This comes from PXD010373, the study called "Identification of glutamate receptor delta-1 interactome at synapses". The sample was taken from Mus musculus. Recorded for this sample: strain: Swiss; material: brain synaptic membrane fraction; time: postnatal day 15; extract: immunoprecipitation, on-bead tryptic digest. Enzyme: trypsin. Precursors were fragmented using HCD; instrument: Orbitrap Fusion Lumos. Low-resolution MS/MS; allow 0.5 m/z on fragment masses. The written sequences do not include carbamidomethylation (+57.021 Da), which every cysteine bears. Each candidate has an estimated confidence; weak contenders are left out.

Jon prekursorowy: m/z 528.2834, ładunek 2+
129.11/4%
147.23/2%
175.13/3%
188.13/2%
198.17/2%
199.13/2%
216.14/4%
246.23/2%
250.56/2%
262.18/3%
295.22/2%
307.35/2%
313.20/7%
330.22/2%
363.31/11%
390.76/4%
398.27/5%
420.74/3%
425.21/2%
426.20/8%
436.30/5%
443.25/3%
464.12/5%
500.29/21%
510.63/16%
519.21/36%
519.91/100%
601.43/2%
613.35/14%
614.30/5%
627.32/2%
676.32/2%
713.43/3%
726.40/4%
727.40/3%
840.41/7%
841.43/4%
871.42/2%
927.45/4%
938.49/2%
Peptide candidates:
- QSNLLHTSR [99%]
PTMs: none | Monoisotopic mass: 1054.5520 Da | Bond coverage: 8 of 8 | Observed mass: 1054.552 Da
Assigned peaks: 175.13 [y1], 188.13 [a2], 198.17 [b2-H2O], 216.14 [b2], 262.18 [y2], 307.35 [y5++], 313.20 [b3-NH3], 330.22 [b3], 363.31 [y3], 420.74 [y7++], 425.21 [b4-H2O], 426.20 [b4-NH3], 443.25 [b4], 500.29 [y4], 519.21 [p-H2O++], 613.35 [y5], 614.30 [y5 iso1], 676.32 [b6-NH3], 726.40 [y6], 840.41 [y7], 841.43 [y7 iso1], 927.45 [y8]